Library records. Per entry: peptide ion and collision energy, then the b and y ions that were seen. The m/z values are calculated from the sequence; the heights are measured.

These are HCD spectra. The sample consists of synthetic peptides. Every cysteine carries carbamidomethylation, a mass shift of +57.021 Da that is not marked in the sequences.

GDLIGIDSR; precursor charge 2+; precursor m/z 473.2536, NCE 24
173.056|2 <b2>;
175.119|1 <y1>;
262.151|12 <y2>;
286.140|42 <b3>;
330.687|4 <y6++>;
377.178|7 <y3>;
387.229|3 <y7++>;
399.224|6 <b4>;
456.245|2 <b5>;
490.262|7 <y4>;
547.283|100 <y5>;
569.329|1 <b6>;
660.367|28 <y6>;
773.452|2 <y7>

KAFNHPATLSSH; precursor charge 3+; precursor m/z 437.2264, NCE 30
156.077|100 <y1>;
200.139|2 <b2>;
243.109|12 <y2>;
299.658|5 <b5++>;
330.141|10 <y3>;
348.185|4 <b6++>;
356.685|34 <y7++>;
383.703|4 <b7++>;
425.214|10 <y8++>;
434.227|3 <b8++>;
443.225|7 <y4>;
461.251|2 <b4>;
534.285|2 <b10++>;
544.273|19 <y5>;
555.770|9 <y10++>;
591.289|25 <y11++>;
598.310|21 <b5>;
615.310|14 <y6>;
712.362|19 <y7>

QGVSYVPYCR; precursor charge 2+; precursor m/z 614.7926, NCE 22
175.119|1 <y1>;
186.087|7 <b2>;
285.156|24 <b3>;
335.150|1 <y2>;
347.671|1 <y5++>;
372.188|4 <b4>;
429.202|1 <y6++>;
472.718|1 <y7++>;
498.213|2 <y3>;
522.253|1 <y8++>;
535.251|5 <b5>;
595.266|100 <y4>;
634.320|10 <b6>;
694.334|25 <y5>;
731.372|1 <b7>;
857.397|11 <y6>;
944.429|33 <y7>;
1043.498|4 <y8>;
1054.466|1 <b9>;
1100.519|3 <y9>

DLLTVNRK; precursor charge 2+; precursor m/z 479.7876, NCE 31
147.113|1 <y1>;
229.118|49 <b2>;
258.666|1 <y4++>;
303.214|2 <y2>;
309.190|7 <y5++>;
342.202|6 <b3>;
365.732|26 <y6++>;
417.257|13 <y3>;
422.274|4 <y7++>;
443.250|3 <b4>;
516.325|31 <y4>;
617.373|100 <y5>;
730.457|54 <y6>;
812.462|1 <b7>

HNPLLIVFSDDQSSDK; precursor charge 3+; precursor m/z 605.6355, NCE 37
147.113|32 <y1>;
231.627|3 <b4++>;
252.109|86 <b2>;
262.140|7 <y2>;
288.169|3 <b5++>;
349.172|21 <y3>;
436.204|29 <y4>;
462.246|39 <b4>;
564.262|15 <y5>;
575.330|100 <b5>;
679.289|20 <y6>;
688.414|64 <b6>;
787.482|17 <b7>;
794.316|26 <y7>;
881.348|50 <y8>;
1028.417|34 <y9>;
1127.485|9 <y10>

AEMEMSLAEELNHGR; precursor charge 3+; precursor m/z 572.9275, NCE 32
175.119|6 <y1>;
201.087|100 <b2>;
232.140|19 <y2>;
242.125|2 <y4++>;
298.667|2 <y5++>;
332.127|9 <b3>;
363.188|3 <y6++>;
369.199|18 <y3>;
427.709|10 <y7++>;
463.228|33 <y8++>;
483.242|28 <y4>;
519.770|24 <y9++>;
563.286|52 <y10++>;
596.326|29 <y5>;
628.806|50 <y11++>;
679.243|1 <b6>;
693.328|30 <y12++>;
725.369|33 <y6>;
758.848|32 <y13++>;
792.327|1 <b7>;
823.369|2 <y14++>;
854.411|49 <y7>;
925.449|72 <y8>;
1038.533|18 <y9>;
1125.565|25 <y10>;
1256.605|9 <y11>;
1385.648|1 <y12>

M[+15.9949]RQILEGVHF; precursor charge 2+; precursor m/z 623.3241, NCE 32
166.086|9 <y1>;
303.145|93 <y2>;
304.144|11 <b2>;
422.721|9 <b7++>;
459.235|10 <y4>;
540.785|24 <b9++>;
545.286|6 <b4>;
588.278|6 <y5>;
658.370|5 <b5>;
701.362|6 <y6>;
787.413|14 <b6>;
844.435|30 <b7>;
943.503|100 <b8>

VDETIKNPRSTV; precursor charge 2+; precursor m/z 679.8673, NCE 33
118.086|1 <y1>;
215.103|27 <b2>;
344.145|14 <b3>;
401.233|9 <y7++>;
445.193|23 <b4>;
457.775|4 <y8++>;
508.298|11 <y9++>;
527.288|2 <b9++>;
558.277|6 <b5>;
559.320|55 <y5>;
572.820|25 <y10++>;
621.328|9 <b11++>;
630.333|42 <y11++>;
673.363|77 <y6>;
800.415|10 <b7>;
801.458|100 <y7>;
914.542|33 <y8>;
1015.589|24 <y9>;
1144.632|13 <y10>;
1259.659|6 <y11>

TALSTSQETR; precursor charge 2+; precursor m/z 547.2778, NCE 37
173.092|58 <b2>;
175.119|9 <y1>;
276.167|19 <y2>;
286.176|8 <b3>;
373.208|1 <b4>;
405.209|6 <y3>;
533.268|8 <y4>;
620.300|38 <y5>;
689.346|3 <b7>;
721.348|47 <y6>;
808.380|100 <y7>;
818.389|5 <b8>;
921.464|41 <y8>;
992.501|3 <y9>

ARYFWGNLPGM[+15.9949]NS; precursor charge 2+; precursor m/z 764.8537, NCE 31
106.050|1 <y1>;
220.093|8 <y2>;
228.146|4 <b2>;
367.128|7 <y3>;
391.209|3 <b3>;
424.150|3 <y4>;
448.214|2 <b7++>;
504.756|4 <b8++>;
521.202|100 <y5>;
538.277|10 <b4>;
553.283|2 <b9++>;
634.286|8 <y6>;
655.311|1 <b11++>;
724.357|21 <b5>;
748.329|1 <y7>;
781.378|5 <b6>;
805.351|1 <y8>;
895.421|33 <b7>;
1008.505|91 <b8>;
1105.558|1 <b9>;
1162.579|7 <b10>;
1309.615|7 <b11>

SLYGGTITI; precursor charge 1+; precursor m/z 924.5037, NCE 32
132.102|6 <y1>;
201.123|99 <b2>;
233.150|100 <y2>;
346.234|11 <y3>;
364.187|59 <b3>;
421.208|27 <b4>;
478.230|18 <b5>;
579.277|47 <b6>;
692.361|12 <b7>;
793.409|5 <b8>

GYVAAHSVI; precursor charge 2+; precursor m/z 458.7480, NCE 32
132.102|74 <y1>;
221.092|100 <b2>;
320.160|22 <b3>;
348.706|5 <y7++>;
391.198|5 <b4>;
455.261|33 <y4>;
526.298|16 <y5>;
597.336|45 <y6>;
599.294|7 <b6>;
686.326|12 <b7>;
696.404|40 <y7>;
785.394|7 <b8>

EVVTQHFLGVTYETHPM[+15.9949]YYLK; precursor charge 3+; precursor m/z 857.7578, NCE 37
147.113|61 <y1>;
229.118|100 <b2>;
260.197|30 <y2>;
328.187|20 <b3>;
415.709|5 <y6++>;
423.260|15 <y3>;
429.234|12 <b4>;
484.239|5 <y7++>;
557.293|8 <b5>;
586.324|18 <y4>;
694.352|31 <b6>;
733.359|7 <y5>;
830.412|63 <y6>;
841.420|32 <b7>;
954.504|17 <b8>;
967.471|8 <y7>;
1011.526|27 <b9>;
1068.518|10 <y8>;
1110.594|13 <b10>;
1197.561|5 <y9>;
1211.642|4 <b11>;
1360.624|6 <y10>;
1461.672|6 <y11>;
1503.748|6 <b13>;
1617.762|6 <y13>